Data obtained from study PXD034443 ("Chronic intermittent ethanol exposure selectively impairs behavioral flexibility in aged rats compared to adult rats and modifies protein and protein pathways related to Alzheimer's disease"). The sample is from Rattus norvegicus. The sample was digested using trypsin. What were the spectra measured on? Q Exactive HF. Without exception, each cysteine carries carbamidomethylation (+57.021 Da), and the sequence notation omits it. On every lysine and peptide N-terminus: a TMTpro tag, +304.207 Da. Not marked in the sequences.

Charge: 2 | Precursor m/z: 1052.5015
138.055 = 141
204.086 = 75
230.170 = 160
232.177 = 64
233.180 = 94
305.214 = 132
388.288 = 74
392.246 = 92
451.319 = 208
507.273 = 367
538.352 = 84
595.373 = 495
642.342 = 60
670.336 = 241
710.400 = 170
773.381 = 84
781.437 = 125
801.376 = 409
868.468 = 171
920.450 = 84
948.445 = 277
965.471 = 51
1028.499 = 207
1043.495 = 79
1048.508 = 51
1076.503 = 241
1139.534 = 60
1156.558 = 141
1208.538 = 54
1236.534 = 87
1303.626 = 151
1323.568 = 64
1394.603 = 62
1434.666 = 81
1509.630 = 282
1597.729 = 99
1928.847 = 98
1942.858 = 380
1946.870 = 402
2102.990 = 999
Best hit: SDYMFQCSADGSK
How sure: 99%
Molecular formula: C77[13C]14H140N18[15N]4O30S2
Precursor error: -0.7 ppm
From protein: Glutathione synthetase (Gss, P46413)
Residues: 126-138
Organism: Rattus norvegicus
Measured neutral mass: 2102.988 Da
Order not shown by the fragments: none
Annotation:
y1 +K	451.319
y2 +S	538.352
y3 +G	595.373
y4 +D	710.400
y5 +A	781.437
y6 +S	868.468
y7 +C	1028.499
y8 +Q	1156.558
y9 +F	1303.626
y10 +M	1434.666
y11 +Y	1597.729
b1 +S	392.246
b2 +D	507.273
b3 +Y	670.336
b4 +M	801.376
b5 +F	948.445
b6 +Q	1076.503
b7 +C	1236.534
b8 +S	1323.568
b9 +A	1394.603
b10 +D	1509.630
y8-NH3	1139.534
a3	642.342
a4	773.381
a5	920.450
a6	1048.508
a7	1208.538
parent-H2O++	1043.495
whole tag	305.214